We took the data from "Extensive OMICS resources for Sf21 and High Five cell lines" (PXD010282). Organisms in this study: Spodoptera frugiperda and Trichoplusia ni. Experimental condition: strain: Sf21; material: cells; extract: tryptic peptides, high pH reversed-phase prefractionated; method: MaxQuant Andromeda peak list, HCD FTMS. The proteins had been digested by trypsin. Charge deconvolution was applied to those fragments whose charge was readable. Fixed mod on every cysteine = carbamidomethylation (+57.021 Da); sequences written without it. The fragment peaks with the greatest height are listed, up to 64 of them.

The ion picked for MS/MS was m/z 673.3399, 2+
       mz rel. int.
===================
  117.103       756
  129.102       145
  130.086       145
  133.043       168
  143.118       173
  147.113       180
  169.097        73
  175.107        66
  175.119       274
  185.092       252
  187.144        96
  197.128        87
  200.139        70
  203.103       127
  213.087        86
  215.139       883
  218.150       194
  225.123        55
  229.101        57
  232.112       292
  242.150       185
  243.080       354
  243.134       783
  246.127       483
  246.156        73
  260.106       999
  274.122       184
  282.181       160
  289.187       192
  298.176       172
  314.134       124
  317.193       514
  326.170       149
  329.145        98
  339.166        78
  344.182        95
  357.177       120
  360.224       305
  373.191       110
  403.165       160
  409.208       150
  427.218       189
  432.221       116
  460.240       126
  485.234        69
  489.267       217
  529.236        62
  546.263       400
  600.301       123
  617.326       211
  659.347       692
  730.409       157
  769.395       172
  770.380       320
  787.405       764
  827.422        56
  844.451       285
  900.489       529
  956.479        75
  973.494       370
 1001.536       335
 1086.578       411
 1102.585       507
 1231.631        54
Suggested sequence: VCLENLQEAAAK (confidence 99%)
Calculated monoisotopic mass: 1344.6708 Da
Precursor error: -4.1 ppm
Neutral mass: 1344.665 Da
Peak identities: 260.106 (b2), 1086.578 (y10), 973.494 (y9), 360.224 (y4), 232.112 (a2), 844.451 (y8), 489.267 (y5), 617.326 (y6), 218.150 (y2), 289.187 (y3), 147.113 (y1), 133.043 (imm(C(cam))), 403.165 (int(CLE)), 730.409 (y7), 130.086 (y1-NH3), 129.102 (y1-H2O), 600.301 (y6-NH3), 357.177 (int(LEN)), 373.191 (b3), 329.145 (int(QEA)), 339.166 (int(LEN-H2O)), 200.139 (y2-H2O), 485.234 (int(ENLQ)), 827.422 (y8-NH3)